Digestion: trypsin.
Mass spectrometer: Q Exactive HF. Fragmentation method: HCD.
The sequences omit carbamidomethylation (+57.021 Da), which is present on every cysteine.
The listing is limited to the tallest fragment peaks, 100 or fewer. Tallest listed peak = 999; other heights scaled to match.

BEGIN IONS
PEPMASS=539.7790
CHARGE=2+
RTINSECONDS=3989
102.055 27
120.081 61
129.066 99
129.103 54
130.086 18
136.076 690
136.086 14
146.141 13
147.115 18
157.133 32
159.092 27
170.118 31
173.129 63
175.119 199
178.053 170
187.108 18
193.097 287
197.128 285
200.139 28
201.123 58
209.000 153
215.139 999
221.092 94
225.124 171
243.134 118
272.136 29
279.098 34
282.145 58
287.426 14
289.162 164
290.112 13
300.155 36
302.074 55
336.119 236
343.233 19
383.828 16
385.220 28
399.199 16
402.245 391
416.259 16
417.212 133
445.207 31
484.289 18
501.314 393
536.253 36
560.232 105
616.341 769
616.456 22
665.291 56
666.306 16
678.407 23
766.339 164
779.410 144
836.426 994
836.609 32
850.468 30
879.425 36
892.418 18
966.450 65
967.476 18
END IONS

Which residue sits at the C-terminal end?
Residue: arginine (R).

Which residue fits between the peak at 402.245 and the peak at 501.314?
Spacing 99.069 -> valine (V), residue mass 99.068.

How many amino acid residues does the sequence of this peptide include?
9 amino acid residues.

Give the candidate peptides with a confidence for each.
#1 EIGYDVLNR - 0.99

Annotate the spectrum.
{"y1": 175.119, "y2": 289.162, "y3": 402.245, "y4": 501.314, "y5": 616.341, "y6": 779.410, "y7": 836.426, "b2": 243.134, "b3": 300.155, "y2-NH3": 272.136, "y3-NH3": 385.220, "y4-NH3": 484.289, "b2-H2O": 225.124, "b3-H2O": 282.145, "b4-H2O": 445.207, "b5-H2O": 560.232, "a1": 102.055, "a2": 215.139, "GY-CO internal": 193.097, "GY internal": 221.092, "YD internal": 279.098, "GYD internal": 336.119, "Imm-Y": 136.076}

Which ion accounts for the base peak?
The ion a2 gives the peak at m/z 215.139; it corresponds to the first 2 residues (EI), charge 1+, minus CO.